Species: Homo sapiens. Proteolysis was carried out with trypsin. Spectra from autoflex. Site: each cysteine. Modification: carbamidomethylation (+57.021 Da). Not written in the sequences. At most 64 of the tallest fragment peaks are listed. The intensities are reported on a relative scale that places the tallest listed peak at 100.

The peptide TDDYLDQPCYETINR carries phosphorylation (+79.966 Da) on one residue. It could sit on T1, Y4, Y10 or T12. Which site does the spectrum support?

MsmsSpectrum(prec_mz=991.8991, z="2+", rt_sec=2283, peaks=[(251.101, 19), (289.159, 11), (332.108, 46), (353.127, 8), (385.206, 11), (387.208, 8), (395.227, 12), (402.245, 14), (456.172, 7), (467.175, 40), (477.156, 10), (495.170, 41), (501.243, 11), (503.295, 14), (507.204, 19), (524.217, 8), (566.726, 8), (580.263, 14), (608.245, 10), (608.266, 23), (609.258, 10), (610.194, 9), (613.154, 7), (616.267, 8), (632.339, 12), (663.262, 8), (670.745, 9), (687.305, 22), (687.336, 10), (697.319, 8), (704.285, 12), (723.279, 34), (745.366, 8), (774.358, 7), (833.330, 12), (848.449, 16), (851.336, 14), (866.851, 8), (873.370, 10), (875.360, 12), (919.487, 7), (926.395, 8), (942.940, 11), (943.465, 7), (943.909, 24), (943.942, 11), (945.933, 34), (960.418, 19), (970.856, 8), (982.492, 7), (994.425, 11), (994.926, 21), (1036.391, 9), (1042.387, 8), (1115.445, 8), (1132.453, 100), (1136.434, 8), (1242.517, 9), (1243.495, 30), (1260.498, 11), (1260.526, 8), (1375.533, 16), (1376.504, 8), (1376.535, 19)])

The residue carrying it is Y10: TDDYLDQPCY[Phospho]ETINR. The ion evidence from y4 at 503.295 and y5 at 632.339 matches a modified Y10 and not a modification on T12. When tested against b4 at 495.170, b6 at 723.279 and y8 at 1132.453, the placement at Y10 holds and the placement at Y4 does not. There is a fit between b3 at 332.108, b4 at 495.170 and y8 at 1132.453 and Y10, and none between b3 at 332.108, b4 at 495.170 and y8 at 1132.453 and T1.

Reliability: 0.99
Peak labels:
  1132.453 y8
  332.108 b3
  495.170 b4
  467.175 a4
  723.279 b6
  1243.495 y9-NH3
  507.204 int. DDYL
  1376.535 y10 13C
  1375.533 y10
  402.245 y3
  851.336 b7
  503.295 y4
  833.330 b7-H2O
  632.339 y5
  875.360 y6
  1260.498 y9
  289.159 y2
  477.156 b4-H2O
  566.726 y8++